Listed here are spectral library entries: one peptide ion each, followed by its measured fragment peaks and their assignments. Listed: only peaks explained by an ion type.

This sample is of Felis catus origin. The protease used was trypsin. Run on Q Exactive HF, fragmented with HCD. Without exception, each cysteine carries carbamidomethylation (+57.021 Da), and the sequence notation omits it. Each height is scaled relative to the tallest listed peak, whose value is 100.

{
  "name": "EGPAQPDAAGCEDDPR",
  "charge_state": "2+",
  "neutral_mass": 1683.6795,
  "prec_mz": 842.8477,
  "m_z": [141.102, 155.082, 169.097, 175.119, 187.071, 213.087, 226.119, 254.162, 255.145, 258.109, 266.114, 272.172, 284.124, 297.156, 315.128, 327.167, 337.151, 354.178, 355.160, 387.201, 465.211, 466.194, 483.217, 848.320, 919.359, 990.395, 1105.418, 1202.477, 1313.517],
  "intensity": [2, 2, 4, 9, 2, 1, 2, 2, 3, 2, 22, 100, 4, 12, 1, 4, 9, 5, 4, 1, 3, 2, 2, 3, 2, 5, 1, 21, 1],
  "assignment": ["internal PA-CO", "internal GP", "internal PA", "y1", "b2", "internal PD", "internal QP", "y2-H2O", "y2-NH3", "internal DAA", "b3-H2O", "y2", "b3", "internal PAQ", "internal DAAG", "a4", "b4-H2O", "internal GPAQ", "b4", "y3", "b5-H2O", "b5-NH3", "b5", "y7", "y8", "y9", "y10", "y11", "y12-NH3"]
}
Confidence in the match: near certain

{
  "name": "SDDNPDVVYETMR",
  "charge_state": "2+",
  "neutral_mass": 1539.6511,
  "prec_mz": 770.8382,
  "m_z": [175.072, 175.119, 185.056, 185.093, 202.083, 203.067, 213.087, 230.077, 300.084, 312.156, 318.093, 407.206, 415.108, 432.138, 536.250, 627.185, 699.313, 798.379, 825.321, 897.451, 1012.472, 1109.532],
  "intensity": [22, 32, 20, 20, 7, 50, 50, 11, 11, 33, 38, 25, 6, 7, 20, 10, 74, 87, 6, 53, 31, 100],
  "assignment": ["a2", "y1", "b2-H2O", "internal PD-CO", "internal DN-CO", "b2", "internal PD", "internal DN", "b3-H2O", "internal PDV", "b3", "y3", "b4-NH3", "b4", "y4", "b6-NH3", "y5", "y6", "b8-NH3", "y7", "y8", "y9"]
}
Confidence in the match: near certain

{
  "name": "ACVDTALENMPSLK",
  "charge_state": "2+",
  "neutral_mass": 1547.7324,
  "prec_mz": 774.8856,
  "m_z": [129.103, 130.086, 133.043, 147.113, 204.081, 232.075, 242.186, 260.197, 280.165, 298.175, 347.228, 375.133, 444.282, 575.321, 689.363, 818.410, 931.488, 1002.515, 1218.604, 1317.660],
  "intensity": [95, 34, 8, 91, 27, 87, 19, 100, 8, 12, 14, 13, 79, 14, 16, 8, 19, 14, 22, 15],
  "assignment": ["y1-H2O", "y1-NH3", "immonium C(cam)", "y1", "a2", "b2", "y2-H2O", "y2", "internal PSL-H2O", "internal PSL", "y3", "internal CVD", "y4", "y5", "y6", "y7", "y8", "y9", "y11", "y12"]
}
Confidence in the match: near certain

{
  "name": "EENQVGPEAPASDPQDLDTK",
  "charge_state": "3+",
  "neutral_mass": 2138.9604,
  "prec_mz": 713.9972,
  "m_z": [101.072, 102.056, 129.103, 130.086, 147.113, 230.151, 241.081, 248.161, 256.129, 259.093, 284.124, 298.140, 341.145, 355.122, 363.189, 371.157, 372.152, 408.709, 454.227, 476.270, 483.183, 501.192, 569.257, 582.248, 591.301, 600.263, 657.281, 816.411, 1018.477, 1089.515, 1186.565],
  "intensity": [29, 13, 25, 11, 28, 9, 17, 47, 24, 11, 31, 20, 41, 26, 14, 45, 28, 11, 11, 17, 25, 15, 39, 14, 16, 13, 9, 100, 17, 12, 18],
  "assignment": ["immonium Q", "a1", "y1-H2O", "y1-NH3", "y1", "y2-H2O", "b2-H2O", "y2", "internal PAS", "b2", "internal GPE", "internal PEA", "internal DPQ", "b3-H2O", "y3", "internal PASD", "internal ENQ", "y7++", "internal PQDL", "y4", "b4-H2O", "b4", "internal PQDLD", "b5-H2O", "y5", "b5", "b6", "y7", "y9", "y10", "y11"]
}
Confidence in the match: near certain